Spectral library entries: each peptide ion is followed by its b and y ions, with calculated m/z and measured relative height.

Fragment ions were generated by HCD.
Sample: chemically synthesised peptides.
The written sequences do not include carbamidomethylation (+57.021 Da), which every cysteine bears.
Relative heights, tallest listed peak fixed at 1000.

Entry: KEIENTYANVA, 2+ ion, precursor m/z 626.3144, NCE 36
[715.362 1000] [b(6)]
[1063.505 980] [b(9)]
[949.463 800] [b(8)]
[878.425 610] [b(7)]
[189.123 350] [y(2)]
[614.314 250] [b(5)]
[500.271 210] [b(4)]
[371.229 200] [b(3)]
[358.185 140] [b(6)^2+]
[258.145 120] [b(2)]
[581.791 70] [b(10)^2+]
[303.166 50] [y(3)]

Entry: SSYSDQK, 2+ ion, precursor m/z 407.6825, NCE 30
[640.294 1000] [y(5)]
[477.230 954] [y(4)]
[275.171 523] [y(2)]
[175.071 477] [b(2)]
[147.113 430] [y(1)]
[727.326 279] [y(6)]
[390.198 209] [y(3)]
[320.650 81] [y(5)^2+]
[338.135 35] [b(3)]

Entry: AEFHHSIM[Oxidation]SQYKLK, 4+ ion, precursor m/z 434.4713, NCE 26
[512.266 1000] [y(12)^3+]
[625.832 450] [y(10)^2+]
[201.087 390] [b(2)]
[551.355 290] [y(4)]
[555.280 260] [y(13)^3+]
[766.446 260] [y(6)]
[457.244 230] [y(7)^2+]
[463.243 210] [y(11)^3+]
[147.113 200] [y(1)]
[260.197 160] [y(2)]
[417.557 110] [y(10)^3+]
[557.302 110] [y(9)^2+]
[694.361 100] [y(11)^2+]
[388.292 90] [y(3)]
[913.481 90] [y(7)]
[528.732 70] [b(9)^2+]
[679.414 60] [y(5)]
[311.640 30] [b(5)^2+]
[355.156 30] [b(6)^2+]
[411.698 30] [b(7)^2+]
[513.786 30] [y(8)^2+]
[383.727 20] [y(6)^2+]
[709.305 20] [b(6)]